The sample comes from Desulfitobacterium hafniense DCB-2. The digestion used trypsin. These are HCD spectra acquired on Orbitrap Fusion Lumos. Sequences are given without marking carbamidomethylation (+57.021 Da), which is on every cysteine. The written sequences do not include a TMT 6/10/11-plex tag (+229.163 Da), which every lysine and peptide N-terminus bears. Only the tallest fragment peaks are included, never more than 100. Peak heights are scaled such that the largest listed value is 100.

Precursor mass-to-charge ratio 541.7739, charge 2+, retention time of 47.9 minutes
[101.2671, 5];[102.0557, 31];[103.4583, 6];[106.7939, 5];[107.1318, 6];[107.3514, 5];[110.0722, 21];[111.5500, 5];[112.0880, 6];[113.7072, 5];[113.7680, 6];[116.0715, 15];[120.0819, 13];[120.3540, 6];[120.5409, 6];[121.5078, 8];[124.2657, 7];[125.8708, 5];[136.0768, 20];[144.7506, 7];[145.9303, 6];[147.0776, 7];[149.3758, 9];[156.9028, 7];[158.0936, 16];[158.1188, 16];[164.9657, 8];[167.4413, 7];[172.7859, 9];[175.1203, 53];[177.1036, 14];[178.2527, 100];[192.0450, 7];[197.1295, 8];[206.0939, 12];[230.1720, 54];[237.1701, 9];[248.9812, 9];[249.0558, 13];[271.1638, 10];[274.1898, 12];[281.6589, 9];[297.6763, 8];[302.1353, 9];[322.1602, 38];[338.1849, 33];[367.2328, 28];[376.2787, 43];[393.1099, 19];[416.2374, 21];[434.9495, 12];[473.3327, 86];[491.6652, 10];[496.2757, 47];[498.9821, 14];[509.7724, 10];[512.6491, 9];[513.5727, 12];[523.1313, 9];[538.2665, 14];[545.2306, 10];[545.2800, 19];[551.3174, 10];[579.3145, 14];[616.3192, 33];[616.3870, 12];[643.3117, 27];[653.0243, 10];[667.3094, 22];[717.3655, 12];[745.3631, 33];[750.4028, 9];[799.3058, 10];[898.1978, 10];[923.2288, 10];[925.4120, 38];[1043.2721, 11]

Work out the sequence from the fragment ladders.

The uncharged mass of the precursor at m/z 541.7739 (2+) is 1081.533 Da.

The y-ion series, read from the C-terminus, with a start of 19.018 (water plus a proton):
y1 175.1203: +156.1025 = R
y2 338.1849: +163.0646 = Y
y4 538.2665: +200.0816 = a mass that would fit A + E
y5 667.3094: +129.0429 = E
Going from the last y ion to the whole peptide (MH+): 415.23 = a mass that would fit W, or A + D, or E + G, after taking off the terminal +229.16

Beginning at a proton (1.007), read the b ions from the N-terminus:
b? 416.2374: +415.2301 = a mass that would fit W, or A + D, or E + G, after taking off the terminal +229.16
b? 545.2800: +129.0426 = E
b? 616.3192: +71.0392 = A
b? 745.3631: +129.0439 = E
Final b -> MH+ less water: 319.17 = a mass that would fit R + Y

Reading, N- to C-terminus: [415.2301 Da]EAEYR (unresolved stretches are given as masses).

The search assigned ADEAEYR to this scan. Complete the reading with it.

(tmt)-AD accounts for the 415.2301 gap (calc. 415.227).
Calculated mass 1081.524 Da; observed 1081.533 Da.

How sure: very likely
Marked peaks: E immonium = 102.0557 | R-NH3 immonium = 112.0880 | Y immonium = 136.0768 | y1-NH3 = 158.0936 | y1 = 175.1203 | cleaved tag = 230.1720 | y2 = 338.1849 | b2 = 416.2374 | y4 = 538.2665 | b3 = 545.2800 | b4 = 616.3192 | y5 = 667.3094 | a5 = 717.3655 | b5 = 745.3631